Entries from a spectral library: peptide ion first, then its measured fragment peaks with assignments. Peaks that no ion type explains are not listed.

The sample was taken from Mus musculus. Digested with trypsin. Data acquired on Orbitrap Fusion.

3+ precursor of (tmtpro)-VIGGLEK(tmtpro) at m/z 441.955
143.12  14 <internal IG-CO>
171.11  2 <internal IG>
215.14  3 <internal LE-CO>
226.16  7 <y1++>
228.14  2 <internal IGG>
243.14  3 <internal LE>
281.68  5 <y2-H2O++>
305.22  43 <cleaved tag>
376.29  40 <a1+>
404.28  100 <b1+>
451.32  60 <y1+>
489.37  3 <a2+>
517.37  19 <b2+>
562.35  13 <y2-H2O+>
574.39  34 <b3+>
580.36  37 <y2+>
603.42  11 <a4+>
631.41  73 <b4+>
716.50  6 <a5+>
744.49  3 <b5+>
P(correct): 0.95